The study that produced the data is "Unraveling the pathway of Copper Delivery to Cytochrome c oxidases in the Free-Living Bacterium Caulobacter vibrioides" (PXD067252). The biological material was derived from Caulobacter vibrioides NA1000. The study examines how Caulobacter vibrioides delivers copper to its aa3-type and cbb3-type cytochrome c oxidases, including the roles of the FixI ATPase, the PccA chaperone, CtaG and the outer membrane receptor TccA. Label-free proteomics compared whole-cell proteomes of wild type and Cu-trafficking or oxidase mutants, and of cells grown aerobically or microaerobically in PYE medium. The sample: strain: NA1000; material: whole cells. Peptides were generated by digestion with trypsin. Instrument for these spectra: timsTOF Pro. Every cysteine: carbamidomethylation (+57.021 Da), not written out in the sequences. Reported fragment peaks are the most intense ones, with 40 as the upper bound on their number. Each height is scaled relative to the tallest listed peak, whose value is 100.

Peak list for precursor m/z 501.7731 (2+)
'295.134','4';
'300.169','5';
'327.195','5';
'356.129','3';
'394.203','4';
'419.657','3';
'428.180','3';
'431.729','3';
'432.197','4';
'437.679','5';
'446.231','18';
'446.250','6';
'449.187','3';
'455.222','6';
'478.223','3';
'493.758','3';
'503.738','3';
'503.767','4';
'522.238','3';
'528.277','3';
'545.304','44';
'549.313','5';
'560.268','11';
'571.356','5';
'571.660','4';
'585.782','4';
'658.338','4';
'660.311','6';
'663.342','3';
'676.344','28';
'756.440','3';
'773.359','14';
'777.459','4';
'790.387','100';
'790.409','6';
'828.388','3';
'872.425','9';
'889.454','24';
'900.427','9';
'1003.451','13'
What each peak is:
432.197	b4
571.356	y5
756.440	y7
Potential peptides:
* M(ox)VNAPSVLR (0.90)
Chemical formula: C42H75N13O13S | Calculated monoisotopic mass: 1001.5328 Da | Error: -1.1 ppm | Bonds covered: 2 of 8 | Taxon: Caulobacter vibrioides | Measured neutral mass: 1001.532 Da | Order not shown by the fragments: M1-V2, N3-A4, P5-R9